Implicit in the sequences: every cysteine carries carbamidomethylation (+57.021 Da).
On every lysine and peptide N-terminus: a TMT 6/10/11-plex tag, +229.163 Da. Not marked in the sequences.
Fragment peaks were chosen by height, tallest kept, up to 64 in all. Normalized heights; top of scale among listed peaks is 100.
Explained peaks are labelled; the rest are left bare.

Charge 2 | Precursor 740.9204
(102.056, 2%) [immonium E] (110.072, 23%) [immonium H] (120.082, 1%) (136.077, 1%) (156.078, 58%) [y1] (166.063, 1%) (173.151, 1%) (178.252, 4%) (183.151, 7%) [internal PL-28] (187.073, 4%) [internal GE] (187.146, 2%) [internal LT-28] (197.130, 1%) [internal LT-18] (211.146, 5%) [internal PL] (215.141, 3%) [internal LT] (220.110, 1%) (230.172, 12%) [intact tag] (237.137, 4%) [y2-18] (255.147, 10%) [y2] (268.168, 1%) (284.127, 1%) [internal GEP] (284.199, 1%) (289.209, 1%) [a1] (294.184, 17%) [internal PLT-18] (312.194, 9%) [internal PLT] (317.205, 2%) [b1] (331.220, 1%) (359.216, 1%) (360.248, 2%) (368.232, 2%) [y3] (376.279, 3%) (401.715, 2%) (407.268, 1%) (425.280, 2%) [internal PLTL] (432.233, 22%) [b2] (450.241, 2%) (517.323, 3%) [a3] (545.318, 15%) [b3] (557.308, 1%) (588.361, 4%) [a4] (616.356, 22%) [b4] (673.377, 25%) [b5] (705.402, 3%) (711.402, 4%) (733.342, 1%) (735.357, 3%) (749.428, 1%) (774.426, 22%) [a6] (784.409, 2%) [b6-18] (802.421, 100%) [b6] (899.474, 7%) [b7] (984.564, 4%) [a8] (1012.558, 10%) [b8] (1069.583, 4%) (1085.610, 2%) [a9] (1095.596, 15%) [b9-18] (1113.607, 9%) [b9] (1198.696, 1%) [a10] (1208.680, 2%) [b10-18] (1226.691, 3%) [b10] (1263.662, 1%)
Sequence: SDLAGEPLTLVH - 99%
PTMs: only the fixed ones; Formula: C63[13C]4H110N15[15N]O21; Precursor error: +8.5 ppm; Share of listed intensity explained: 91%; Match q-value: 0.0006; Protein: Glutamyl-tRNA(Gln) amidotransferase subunit A (gatA, B8FXM3); Organism: Desulfitobacterium hafniense; Specificity: one end was not made by the enzyme; Residues the ladder does not order: none

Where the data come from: The sample was sourced from Desulfitobacterium hafniense DCB-2. Sample details: strain: DCB-2; material: cells; extract: OFF-Gel peptide fraction; fraction: 01. The peptides result from digestion with trypsin. Instrument = Orbitrap Fusion Lumos; fragmentation = HCD.